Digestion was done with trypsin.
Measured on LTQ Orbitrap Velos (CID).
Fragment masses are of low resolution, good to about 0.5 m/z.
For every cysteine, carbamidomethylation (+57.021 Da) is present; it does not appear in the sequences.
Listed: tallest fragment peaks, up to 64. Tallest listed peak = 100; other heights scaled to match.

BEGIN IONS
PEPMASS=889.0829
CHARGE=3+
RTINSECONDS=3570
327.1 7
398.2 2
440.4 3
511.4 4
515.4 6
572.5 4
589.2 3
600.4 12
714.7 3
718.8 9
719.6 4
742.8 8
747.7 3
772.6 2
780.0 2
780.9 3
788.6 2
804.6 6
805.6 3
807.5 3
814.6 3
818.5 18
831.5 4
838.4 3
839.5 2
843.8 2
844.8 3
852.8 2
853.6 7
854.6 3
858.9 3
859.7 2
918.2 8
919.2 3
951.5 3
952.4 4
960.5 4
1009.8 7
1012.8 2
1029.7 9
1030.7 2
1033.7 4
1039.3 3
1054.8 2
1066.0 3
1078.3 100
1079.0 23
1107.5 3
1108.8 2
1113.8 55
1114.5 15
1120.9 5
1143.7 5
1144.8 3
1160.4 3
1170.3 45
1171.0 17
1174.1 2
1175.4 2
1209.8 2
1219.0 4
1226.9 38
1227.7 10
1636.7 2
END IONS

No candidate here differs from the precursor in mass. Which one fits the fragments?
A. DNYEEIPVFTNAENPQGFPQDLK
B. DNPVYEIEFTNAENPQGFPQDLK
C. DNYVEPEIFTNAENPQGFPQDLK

Result: B, DNPVYEIEFTNAENPQGFPQDLK. For the b and y ions, the match counts are 14 for A, 21 for B and 14 for C.

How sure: 99%
Ion assignments: y20++ 1170.3, y5+ 600.4, y9+ 1029.7, y16++ 918.2, b3+ 327.1, y15++ 853.6, y7+ 804.6, y9++ 515.4, y10+ 1143.7, b8+ 960.5, y21++ 1219.0, b18++ 1033.7, b7+ 831.5, y18++ 1039.3, y10+ isotope 1144.8, b9+ 1107.5, b5+ 589.2, y6+ 747.7, y7+ isotope 805.6, b14+ 1636.7, y9+ isotope 1030.7, y14++ 780.0